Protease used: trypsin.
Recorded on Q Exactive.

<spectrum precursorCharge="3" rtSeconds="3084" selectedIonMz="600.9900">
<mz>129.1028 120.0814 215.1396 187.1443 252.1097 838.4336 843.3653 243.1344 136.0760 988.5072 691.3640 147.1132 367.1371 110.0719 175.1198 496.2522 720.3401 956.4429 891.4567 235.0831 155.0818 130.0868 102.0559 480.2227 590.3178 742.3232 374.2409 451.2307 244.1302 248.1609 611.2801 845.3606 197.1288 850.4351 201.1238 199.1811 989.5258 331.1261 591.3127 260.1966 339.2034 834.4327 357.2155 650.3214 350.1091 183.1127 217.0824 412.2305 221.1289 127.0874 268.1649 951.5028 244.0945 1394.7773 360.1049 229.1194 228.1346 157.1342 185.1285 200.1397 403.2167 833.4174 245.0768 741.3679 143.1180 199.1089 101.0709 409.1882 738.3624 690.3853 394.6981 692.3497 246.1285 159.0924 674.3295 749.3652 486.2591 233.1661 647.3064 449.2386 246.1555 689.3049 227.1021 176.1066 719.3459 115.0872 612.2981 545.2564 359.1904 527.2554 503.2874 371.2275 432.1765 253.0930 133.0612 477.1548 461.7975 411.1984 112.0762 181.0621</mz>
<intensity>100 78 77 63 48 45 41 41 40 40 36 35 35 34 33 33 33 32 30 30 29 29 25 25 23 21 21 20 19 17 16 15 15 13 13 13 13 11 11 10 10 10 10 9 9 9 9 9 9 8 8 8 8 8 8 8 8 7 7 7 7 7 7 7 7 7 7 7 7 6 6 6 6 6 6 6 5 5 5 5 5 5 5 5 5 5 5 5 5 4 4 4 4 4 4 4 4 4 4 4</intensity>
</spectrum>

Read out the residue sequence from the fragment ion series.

The precursor at m/z 600.9900, charge 3+, has a neutral mass of 1799.948 Da.

The y ions, taken from the C-terminus, build up from water plus a proton (19.018):
y1 147.1132: +128.0954 = K
y2 260.1966: +113.0834 = L/I
y3 374.2409: +114.0443 = N
y4 503.2874: +129.0465 = E
y5 590.3178: +87.0304 = S
y6 691.3640: +101.0462 = T
y7 838.4336: +147.0696 = F
Remaining mass between the last y ion and MH+: 962.52 = a gap of unknown composition

b series | from N-terminus | start H+ (1.007):
b2 252.1097: +251.1024 = a mass that would fit H + N
b3 367.1371: +115.0274 = D
b4 480.2227: +113.0856 = L/I
b? 850.4351: +370.2124 = a gap of unknown composition

From b 850.4351, y 838.4336 and the neutral mass: 113.09 = L/I

From these steps alone: <251.1024>DL<370.2124>LFTSENLK. Leu and Ile weigh the same, so both are written L.

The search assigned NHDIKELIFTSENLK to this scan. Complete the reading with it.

251.1024: NH, 251.102 by calculation
370.2124: KEL, 370.222 by calculation
Its calculated mass is 1799.942 Da, and the precursor gives 1799.948.

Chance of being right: 0.99
Annotated peaks: 147.1132 -> y1 | 260.1966 -> y2 | 374.2409 -> y3 | 503.2874 -> y4 | 590.3178 -> y5 | 691.3640 -> y6 | 838.4336 -> y7 | 252.1097 -> b2 | 367.1371 -> b3 | 480.2227 -> b4 | 850.4351 -> b7 | 129.1028 -> y1-H2O | 130.0868 -> y1-NH3 | 357.2155 -> y3-NH3 | 486.2591 -> y4-NH3 | 674.3295 -> y6-NH3 | 235.0831 -> b2-NH3 | 350.1091 -> b3-NH3 | 719.3459 -> b6-H2O | 720.3401 -> b6-NH3 | 833.4174 -> b7-NH3 | 331.1261 -> int. SEN | 371.2275 -> int. IKE | 432.1765 -> int. TSEN | 449.2386 -> int. IFTS | 102.0559 -> E immonium | 110.0719 -> H immonium | 120.0814 -> F immonium
Probable second peptide in the scan: LEIDEDKITMDSSFR (3+), giving 175.1198 -> y1 | 243.1344 -> b2 | 496.2522 -> y4 | 611.2801 -> y5 | 742.3232 -> y6 | 843.3653 -> y7